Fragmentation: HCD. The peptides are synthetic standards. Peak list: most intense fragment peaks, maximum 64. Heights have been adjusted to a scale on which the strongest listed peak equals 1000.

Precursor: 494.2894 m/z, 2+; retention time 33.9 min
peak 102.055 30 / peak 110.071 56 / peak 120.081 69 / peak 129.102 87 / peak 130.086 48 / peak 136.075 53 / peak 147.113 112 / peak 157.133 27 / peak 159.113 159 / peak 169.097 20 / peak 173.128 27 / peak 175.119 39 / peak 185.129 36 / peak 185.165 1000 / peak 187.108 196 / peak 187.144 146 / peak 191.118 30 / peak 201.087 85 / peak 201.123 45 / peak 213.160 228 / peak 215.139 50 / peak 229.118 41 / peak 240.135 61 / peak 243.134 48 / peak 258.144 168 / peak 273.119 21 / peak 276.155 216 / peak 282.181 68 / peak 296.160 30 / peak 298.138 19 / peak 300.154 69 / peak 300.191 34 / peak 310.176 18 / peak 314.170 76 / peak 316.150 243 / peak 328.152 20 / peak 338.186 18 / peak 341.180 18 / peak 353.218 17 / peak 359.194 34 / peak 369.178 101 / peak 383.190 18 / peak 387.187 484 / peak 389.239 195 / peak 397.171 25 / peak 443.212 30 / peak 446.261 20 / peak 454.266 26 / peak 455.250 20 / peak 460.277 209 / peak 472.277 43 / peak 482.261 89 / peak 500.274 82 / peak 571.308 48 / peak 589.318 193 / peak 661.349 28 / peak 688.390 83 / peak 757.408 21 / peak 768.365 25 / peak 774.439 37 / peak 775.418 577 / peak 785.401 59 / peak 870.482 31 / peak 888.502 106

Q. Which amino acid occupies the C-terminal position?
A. K, lysine.

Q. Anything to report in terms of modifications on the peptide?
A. None.

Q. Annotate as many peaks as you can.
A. a2+ = 185.17, y7+ = 775.42, internal SVEA = 387.19, internal SVE = 316.15, b2+ = 213.16, y2+ = 276.16, y4+ = 460.28, internal SV = 187.11, y3+ = 389.24, y5+ = 589.32, y2-H2O+ = 258.14, internal SV-CO = 159.11, y1+ = 147.11, y8+ = 888.50, y1-H2O+ = 129.10, internal EA = 201.09, y6+ = 688.39, internal EAI = 314.17, internal VEA = 300.15, b3-H2O+ = 282.18, internal IE-CO = 215.14, y5-H2O+ = 571.31, internal IE = 243.13, y1-NH3+ = 130.09, internal LS = 201.12, internal VE = 229.12, internal AI = 185.13, b3+ = 300.19, internal EAI-H2O = 296.16, internal EAIE = 443.21, immonium E = 102.06, internal AI-CO = 157.13, internal LS-CO = 173.13, y7-H2O+ = 757.41, internal SV-H2O = 169.10, internal SVE-H2O = 298.14

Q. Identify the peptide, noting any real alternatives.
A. VLSVEAIEK (secure)

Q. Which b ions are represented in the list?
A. b2 and b3.